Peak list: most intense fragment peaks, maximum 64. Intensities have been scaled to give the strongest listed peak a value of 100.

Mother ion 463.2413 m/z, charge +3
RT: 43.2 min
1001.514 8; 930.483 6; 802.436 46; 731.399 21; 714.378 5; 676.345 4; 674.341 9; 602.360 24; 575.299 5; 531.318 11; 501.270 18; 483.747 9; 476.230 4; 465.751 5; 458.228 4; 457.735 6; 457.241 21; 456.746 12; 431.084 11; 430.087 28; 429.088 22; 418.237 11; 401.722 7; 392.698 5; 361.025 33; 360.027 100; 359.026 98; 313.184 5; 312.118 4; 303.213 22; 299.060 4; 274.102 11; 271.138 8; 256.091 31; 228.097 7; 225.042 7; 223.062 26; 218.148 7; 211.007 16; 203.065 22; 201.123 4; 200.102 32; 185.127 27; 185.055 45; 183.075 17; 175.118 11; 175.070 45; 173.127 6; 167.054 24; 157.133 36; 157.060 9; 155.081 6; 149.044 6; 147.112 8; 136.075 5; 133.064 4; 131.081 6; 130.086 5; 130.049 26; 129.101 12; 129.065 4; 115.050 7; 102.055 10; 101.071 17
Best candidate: DSALAQAEALDRK (99%)
PTMs: none
Calculated mass: 1386.7103 Da
From protein: Glutamyl-tRNA(Gln) amidotransferase subunit A (gatA, A0A0K2GG32)
Residues the ladder does not order: D1-S2
Assignments:
1001.514 8 (n/a); 930.483 6 (n/a); 802.436 46 (y7); 731.399 21 (y6); 714.378 5 (y6-NH3); 676.345 4 (n/a); 674.341 9 (n/a); 602.360 24 (y5); 575.299 5 (n/a); 531.318 11 (y4); 501.270 18 (y9²⁺); 483.747 9 (n/a); 476.230 4 (n/a); 465.751 5 (y8²⁺); 458.228 4 (n/a); 457.735 6 (n/a); 457.241 21 (precursor-H2O³⁺); 456.746 12 (y8-H2O²⁺); 431.084 11 (n/a); 430.087 28 (n/a); 429.088 22 (n/a); 418.237 11 (y3); 401.722 7 (y7²⁺); 392.698 5 (n/a); 361.025 33 (n/a); 360.027 100 (n/a); 359.026 98 (n/a); 313.184 5 (int. LAQ); 312.118 4 (n/a); 303.213 22 (y2); 299.060 4 (n/a); 274.102 11 (b3); 271.138 8 (int. AQA); 256.091 31 (b3-H2O); 228.097 7 (n/a); 225.042 7 (n/a); 223.062 26 (n/a); 218.148 7 (n/a); 211.007 16 (n/a); 203.065 22 (b2); 201.123 4 (n/a); 200.102 32 (n/a); 185.127 27 (n/a); 185.055 45 (b2-H2O); 183.075 17 (n/a); 175.118 11 (n/a); 175.070 45 (a2); 173.127 6 (n/a); 167.054 24 (n/a); 157.133 36 (n/a); 157.060 9 (n/a); 155.081 6 (n/a); 149.044 6 (n/a); 147.112 8 (y1); 136.075 5 (n/a); 133.064 4 (n/a); 131.081 6 (n/a); 130.086 5 (y1-NH3); 130.049 26 (n/a); 129.101 12 (y1-H2O); 129.065 4 (n/a); 115.050 7 (n/a); 102.055 10 (imm E); 101.071 17 (imm Q)

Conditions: The sample comes from Nitrospira moscoviensis. The sample: run type: fraction series; strain: M-1; genome: NZ_CP011801.1; material: cells; medium: NOB mineral salts medium with nitrite; setting: membrane bioreactor, steady state; extract: soluble protein fraction, high pH reversed-phase fractionated; fraction: high pH fraction 2. Digestion: trypsin. The instrument in this experiment was Q Exactive.